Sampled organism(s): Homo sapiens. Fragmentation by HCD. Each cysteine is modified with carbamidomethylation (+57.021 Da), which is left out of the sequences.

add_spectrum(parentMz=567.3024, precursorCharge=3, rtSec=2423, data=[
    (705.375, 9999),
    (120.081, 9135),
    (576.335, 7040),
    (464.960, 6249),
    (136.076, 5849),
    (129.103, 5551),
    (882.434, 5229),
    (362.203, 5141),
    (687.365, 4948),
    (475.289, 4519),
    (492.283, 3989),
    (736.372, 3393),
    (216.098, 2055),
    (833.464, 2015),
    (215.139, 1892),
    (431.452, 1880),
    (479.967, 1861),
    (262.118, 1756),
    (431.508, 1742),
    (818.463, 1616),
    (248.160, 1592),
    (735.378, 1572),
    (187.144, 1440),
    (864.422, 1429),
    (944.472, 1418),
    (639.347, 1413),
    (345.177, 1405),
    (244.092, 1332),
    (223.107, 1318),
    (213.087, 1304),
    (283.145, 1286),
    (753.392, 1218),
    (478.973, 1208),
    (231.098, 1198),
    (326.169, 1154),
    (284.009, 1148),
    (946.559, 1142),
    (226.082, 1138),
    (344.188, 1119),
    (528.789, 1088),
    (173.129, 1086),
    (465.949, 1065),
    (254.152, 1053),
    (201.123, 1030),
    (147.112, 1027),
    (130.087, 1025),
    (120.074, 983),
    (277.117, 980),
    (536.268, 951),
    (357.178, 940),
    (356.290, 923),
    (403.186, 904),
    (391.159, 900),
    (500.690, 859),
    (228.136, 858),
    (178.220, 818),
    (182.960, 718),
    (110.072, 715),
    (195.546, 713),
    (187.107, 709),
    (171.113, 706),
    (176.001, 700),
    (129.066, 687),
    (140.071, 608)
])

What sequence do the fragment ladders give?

A neutral mass of 1698.885 Da follows from the precursor at m/z 567.3024 with charge 3+.

The y ions, taken from the C-terminus, build up from water plus a proton (19.018):
y1 147.112: +128.094 = K
y2 248.160: +101.048 = T
y3 362.203: +114.043 = N
y4 475.289: +113.086 = L/I
y5 576.335: +101.046 = T
y6 705.375: +129.040 = E
y7 818.463: +113.088 = L/I
Step from the final y ion to the whole peptide (MH+): 881.43 = residues not identified by this step

Take a proton (1.007) as the start and read the b series from the N-terminus:
b(n) 492.283: +491.276 = residues not identified by this step
b(n) 639.347: +147.064 = F
b(n) 753.392: +114.045 = N
b(n) 882.434: +129.042 = E

These singly charged ions give only part of the sequence: [491.276 Da]FNELETLNTK. I and L are not distinguished.

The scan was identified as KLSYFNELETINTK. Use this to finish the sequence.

491.276: KLSY, 491.274 by calculation
Total: 1698.883 Da calculated, 1698.885 Da from the precursor.

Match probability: 0.99
Marked peaks:
| m/z | ion |
|---|---|
| 705.38 | y6 |
| 120.08 | F immonium |
| 576.34 | y5 |
| 136.08 | Y immonium |
| 129.10 | y1-H2O |
| 882.43 | b7 |
| 362.20 | y3 |
| 687.37 | y6-H2O |
| 475.29 | y4 |
| 492.28 | b4 |
| 736.37 | b6-NH3 |
| 216.10 | NT internal |
| 215.14 | TI internal |
| 262.12 | FN internal |
| 818.46 | y7 |
| 248.16 | y2 |
| 735.38 | b6-H2O |
| 187.14 | TI-CO internal |
| 864.42 | b7-H2O |
| 639.35 | b5 |
| 345.18 | y3-NH3 |
| 244.09 | NE internal |
| 213.09 | ET-H2O internal |
| 753.39 | b6 |
| 231.10 | ET internal |
| 226.08 | NE-H2O internal |
| 344.19 | y3-H2O |
| 173.13 | LS-CO internal |
| 201.12 | LS internal |
| 147.11 | y1 |
| 130.09 | y1-NH3 |
| 357.18 | NEL internal |
| 391.16 | FNE internal |